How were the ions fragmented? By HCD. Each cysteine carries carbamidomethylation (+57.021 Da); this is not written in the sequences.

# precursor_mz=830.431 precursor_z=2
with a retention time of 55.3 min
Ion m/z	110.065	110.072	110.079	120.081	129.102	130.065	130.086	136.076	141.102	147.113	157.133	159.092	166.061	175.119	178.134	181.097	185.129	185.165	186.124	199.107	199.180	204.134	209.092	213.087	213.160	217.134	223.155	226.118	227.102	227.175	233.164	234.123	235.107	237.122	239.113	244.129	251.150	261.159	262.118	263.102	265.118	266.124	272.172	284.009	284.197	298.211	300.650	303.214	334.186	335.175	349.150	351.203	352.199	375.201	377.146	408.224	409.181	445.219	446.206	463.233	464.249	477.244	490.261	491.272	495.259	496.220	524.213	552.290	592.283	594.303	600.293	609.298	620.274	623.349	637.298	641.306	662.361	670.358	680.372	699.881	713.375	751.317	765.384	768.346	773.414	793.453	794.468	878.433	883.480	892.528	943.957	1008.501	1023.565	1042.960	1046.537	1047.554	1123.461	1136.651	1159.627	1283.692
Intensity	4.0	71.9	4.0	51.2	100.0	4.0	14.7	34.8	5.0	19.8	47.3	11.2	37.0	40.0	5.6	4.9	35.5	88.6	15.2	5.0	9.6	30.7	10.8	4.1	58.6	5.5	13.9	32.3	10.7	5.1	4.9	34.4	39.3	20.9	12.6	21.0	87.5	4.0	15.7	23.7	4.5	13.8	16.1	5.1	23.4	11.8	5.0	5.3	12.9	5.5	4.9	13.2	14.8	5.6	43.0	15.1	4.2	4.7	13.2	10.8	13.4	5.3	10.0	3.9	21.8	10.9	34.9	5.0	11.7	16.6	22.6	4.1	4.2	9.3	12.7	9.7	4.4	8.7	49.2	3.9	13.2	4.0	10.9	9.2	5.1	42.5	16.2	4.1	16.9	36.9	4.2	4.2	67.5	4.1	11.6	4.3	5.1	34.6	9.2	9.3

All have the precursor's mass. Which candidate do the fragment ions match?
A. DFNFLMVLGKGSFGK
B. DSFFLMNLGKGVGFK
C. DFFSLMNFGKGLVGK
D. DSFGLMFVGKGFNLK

A - DFNFLMVLGKGSFGK. How many b and y ions match? 15 for A, 2 for B, 3 for C and 1 for D.

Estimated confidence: confident, 99%
Labelled peaks: y1 147.113 | y2 204.134 | y3 351.203 | y5 495.259 | y6 623.349 | y7 680.372 | y8 793.453 | y9 892.528 | y10 1023.565 | y11 1136.651 | b2 263.102 | b3 377.146 | b4 524.213 | b5 637.298 | b6 768.346 | y1-18 129.102 | y1-17 130.086 | y2-18 186.124 | y5-18 477.244 | y7-18 662.361 | b5-17 620.274 | b6-17 751.317 | a2 235.107 | a3 349.150 | a4 496.220 | internal NFL 375.201 | internal FLMV 491.272 | immonium F 120.081